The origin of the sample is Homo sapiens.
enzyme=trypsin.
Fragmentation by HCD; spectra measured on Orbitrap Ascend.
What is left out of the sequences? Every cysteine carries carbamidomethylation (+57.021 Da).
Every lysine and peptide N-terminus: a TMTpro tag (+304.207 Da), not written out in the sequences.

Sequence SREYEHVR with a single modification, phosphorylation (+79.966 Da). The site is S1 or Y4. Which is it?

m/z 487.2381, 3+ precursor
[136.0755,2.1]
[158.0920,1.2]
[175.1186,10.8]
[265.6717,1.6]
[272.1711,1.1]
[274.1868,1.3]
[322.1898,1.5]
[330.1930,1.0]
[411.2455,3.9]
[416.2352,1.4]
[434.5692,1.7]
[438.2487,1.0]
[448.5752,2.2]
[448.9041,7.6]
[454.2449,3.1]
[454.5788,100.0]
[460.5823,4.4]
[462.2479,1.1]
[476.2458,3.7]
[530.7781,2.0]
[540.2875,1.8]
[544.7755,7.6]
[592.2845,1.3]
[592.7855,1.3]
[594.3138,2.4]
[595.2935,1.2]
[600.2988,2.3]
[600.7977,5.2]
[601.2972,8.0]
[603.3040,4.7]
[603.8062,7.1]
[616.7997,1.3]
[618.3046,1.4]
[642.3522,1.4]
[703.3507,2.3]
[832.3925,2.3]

y(5) at 703.3507 and y(6) at 832.3925 can be explained by S1 but not by Y4. The modified site is S1, giving S[+79.9663]REYEHVR.

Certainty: almost certain, 99%
Fragment assignments: 454.5788: prec-98^3, 175.1186: y(1), 544.7755: b(6)-98^2, 411.2455: y(3), 476.2458: b(5)-98^2, 594.3138: b(7)-98^2, 703.3507: y(5), 832.3925: y(6), 136.0755: Imm-Y, 540.2875: y(4), 265.6717: b(2)-98^2, 274.1868: y(2), 158.0920: y(1)-17, 330.1930: b(3)-98^2